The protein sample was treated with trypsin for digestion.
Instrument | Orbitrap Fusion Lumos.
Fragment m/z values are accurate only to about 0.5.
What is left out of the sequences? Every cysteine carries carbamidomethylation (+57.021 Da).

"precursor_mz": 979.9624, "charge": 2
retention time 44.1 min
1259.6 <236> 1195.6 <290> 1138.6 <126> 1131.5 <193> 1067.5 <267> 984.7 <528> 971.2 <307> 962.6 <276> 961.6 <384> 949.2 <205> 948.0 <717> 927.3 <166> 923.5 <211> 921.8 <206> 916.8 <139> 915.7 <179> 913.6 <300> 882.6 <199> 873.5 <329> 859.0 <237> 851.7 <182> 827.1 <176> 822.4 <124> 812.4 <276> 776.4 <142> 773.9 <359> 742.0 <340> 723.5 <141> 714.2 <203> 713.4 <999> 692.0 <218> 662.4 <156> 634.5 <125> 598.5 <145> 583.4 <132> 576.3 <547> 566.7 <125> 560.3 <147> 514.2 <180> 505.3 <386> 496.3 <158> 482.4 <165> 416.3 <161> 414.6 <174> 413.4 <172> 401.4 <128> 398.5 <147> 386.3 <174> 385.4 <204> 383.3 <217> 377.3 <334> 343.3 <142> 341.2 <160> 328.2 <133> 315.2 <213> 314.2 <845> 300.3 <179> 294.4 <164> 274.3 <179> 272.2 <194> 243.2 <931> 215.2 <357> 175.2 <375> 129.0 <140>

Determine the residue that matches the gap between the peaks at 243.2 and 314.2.
The gap equals 71.0 and corresponds to alanine (A), which has a residue mass of 71.0.

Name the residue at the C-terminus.
R = arginine.

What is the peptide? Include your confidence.
IEAVTGEGAM[+15.9949]ATVHAQSDR - 0.99

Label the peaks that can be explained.
y1 at 175.2; a2 at 215.2; b2 at 243.2; y2-H2O at 272.2; b3 at 314.2; y3 at 377.3; a4 at 385.4; b4 at 413.4; b5-H2O at 496.3; y4 at 505.3; y5 at 576.3; y6 at 713.4; y6 M+1 at 714.2; y14^2+ at 723.5; y15^2+ at 773.9; y7 at 812.4; y17^2+ at 859.0; y8 at 913.6; y18^2+ at 923.5; precursor-H2O^2+ at 971.2; y9 at 984.7; y10 at 1131.5; y12 at 1259.6

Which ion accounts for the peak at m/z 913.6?
The signal at m/z 913.6 is annotated y8: the last 8 residues (TVHAQSDR), charge 1+.

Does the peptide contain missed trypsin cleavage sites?
Count: 0.

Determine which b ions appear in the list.
b2, b3 and b4.